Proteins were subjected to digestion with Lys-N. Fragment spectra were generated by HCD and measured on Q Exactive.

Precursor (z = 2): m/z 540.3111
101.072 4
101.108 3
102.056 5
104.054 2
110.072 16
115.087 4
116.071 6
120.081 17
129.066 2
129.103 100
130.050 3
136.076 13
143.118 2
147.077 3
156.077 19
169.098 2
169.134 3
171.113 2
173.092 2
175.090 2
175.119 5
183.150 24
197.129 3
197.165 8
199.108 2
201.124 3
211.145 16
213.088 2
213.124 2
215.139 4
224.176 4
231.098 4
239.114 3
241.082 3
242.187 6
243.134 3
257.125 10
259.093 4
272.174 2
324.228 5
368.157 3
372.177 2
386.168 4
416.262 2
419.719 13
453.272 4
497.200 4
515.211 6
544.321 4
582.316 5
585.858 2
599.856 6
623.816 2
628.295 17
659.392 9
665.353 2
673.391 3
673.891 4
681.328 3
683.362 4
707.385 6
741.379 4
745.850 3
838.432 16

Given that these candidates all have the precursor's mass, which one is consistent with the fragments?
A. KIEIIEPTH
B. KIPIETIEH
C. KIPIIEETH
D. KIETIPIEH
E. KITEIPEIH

C, that is, KIPIIEETH. b and y ion matches: 5 for A, 6 for B, 9 for C, 4 for D and 4 for E.

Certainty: confident, 99%
Fragment annotation: 156.077 y1 +H; 257.125 y2 +T; 386.168 y3 +E; 515.211 y4 +E; 628.295 y5 +I; 741.379 y6 +I; 838.432 y7 +P; 419.719 y7 2+; 242.187 b2 +KI; 239.114 y2-H2O; 368.157 y3-H2O; 497.200 y4-H2O; 224.176 b2-H2O; 101.108 a1; 324.228 int IPI; 372.177 int IEE; 453.272 int PIIE; 582.316 int PIIEE; 683.362 int PIIEET; 102.056 immonium E; 110.072 immonium H